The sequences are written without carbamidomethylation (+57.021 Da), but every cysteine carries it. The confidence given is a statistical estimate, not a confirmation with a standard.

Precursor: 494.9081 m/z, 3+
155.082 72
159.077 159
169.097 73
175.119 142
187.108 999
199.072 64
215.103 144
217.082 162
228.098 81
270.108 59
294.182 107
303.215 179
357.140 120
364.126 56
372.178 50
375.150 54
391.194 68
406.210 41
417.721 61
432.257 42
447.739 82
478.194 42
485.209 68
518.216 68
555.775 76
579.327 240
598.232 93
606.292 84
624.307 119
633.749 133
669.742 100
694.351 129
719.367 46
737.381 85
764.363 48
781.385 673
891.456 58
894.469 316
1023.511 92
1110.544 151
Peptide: DVSASEISDFEKR - very strong
Calculated monoisotopic mass: 1481.6998 Da
Precursor mass error: +1.8 ppm
Explained intensity: 70%
Cleavages seen: 10 of 12
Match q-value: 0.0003
Order not shown by the fragments: D1-V2, S3-A4
Fragment assignments:
- 159.077: internal SA
- 175.119: y(1)
- 187.108: a(2)
- 199.072: internal SE-H2O
- 215.103: b(2)
- 217.082: internal SE
- 303.215: y(2)
- 375.150: internal SASE
- 391.194: y(6)++
- 432.257: y(3)
- 447.739: y(7)++
- 555.775: y(9)++
- 579.327: y(4)
- 694.351: y(5)
- 764.363: y(6)-NH3
- 781.385: y(6)
- 894.469: y(7)
- 1023.511: y(8)
- 1110.544: y(9)

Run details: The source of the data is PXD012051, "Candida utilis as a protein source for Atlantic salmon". The sample analysed here came from Salmo salar. Conditions of this sample: material: blood plasma. The sample was digested using trypsin. Measurements were performed with Q Exactive as the instrument.